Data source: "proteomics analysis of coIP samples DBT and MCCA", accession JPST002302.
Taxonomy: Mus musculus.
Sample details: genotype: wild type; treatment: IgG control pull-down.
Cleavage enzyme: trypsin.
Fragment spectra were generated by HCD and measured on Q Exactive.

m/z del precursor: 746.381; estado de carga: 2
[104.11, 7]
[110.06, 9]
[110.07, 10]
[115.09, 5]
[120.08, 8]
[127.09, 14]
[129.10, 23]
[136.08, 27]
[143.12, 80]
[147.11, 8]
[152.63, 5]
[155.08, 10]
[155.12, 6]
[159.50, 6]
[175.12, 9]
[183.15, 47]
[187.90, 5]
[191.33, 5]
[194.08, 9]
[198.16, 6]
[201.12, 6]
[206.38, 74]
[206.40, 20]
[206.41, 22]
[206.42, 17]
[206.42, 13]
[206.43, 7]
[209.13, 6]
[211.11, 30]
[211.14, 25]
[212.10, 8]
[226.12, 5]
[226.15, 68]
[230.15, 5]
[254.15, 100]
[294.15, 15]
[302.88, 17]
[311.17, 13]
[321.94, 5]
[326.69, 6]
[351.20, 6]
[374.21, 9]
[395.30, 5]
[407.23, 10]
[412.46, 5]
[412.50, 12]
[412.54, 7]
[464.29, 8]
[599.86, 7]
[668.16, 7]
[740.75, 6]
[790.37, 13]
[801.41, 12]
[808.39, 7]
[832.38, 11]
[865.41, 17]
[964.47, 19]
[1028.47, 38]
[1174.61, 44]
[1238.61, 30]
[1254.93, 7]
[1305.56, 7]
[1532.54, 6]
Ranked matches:
- (+26.02)-VQPIYGGTNEIM(+15.99)K (0.90)
Mods: an acetaldehyde adduct on the N-terminus and oxidation on M12 | Calculated monoisotopic mass: 1490.7439 Da | Intensity explained: 44% | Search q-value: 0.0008 | Protein: Long-chain specific acyl-CoA dehydrogenase, mitochondrial (Acadl, P51174) | Organism: Mus musculus | Precursor neutral mass: 1490.747 Da | Residues whose order the peaks leave open: V1-Q2, G7-E10
Explained peaks: 129.10 y1-18 | 136.08 Imm-Y | 147.11 y1 | 226.15 a2 | 230.15 y2-64 | 254.15 b2 | 294.15 y2 | 351.20 b3 | 374.21 PIY internal | 407.23 y3 | 464.29 b4 | 790.37 y7-18 | 801.41 y8-64 | 808.39 y7 | 865.41 y8 | 964.47 y9-64 | 1028.47 y9 | 1174.61 y11-64 | 1238.61 y11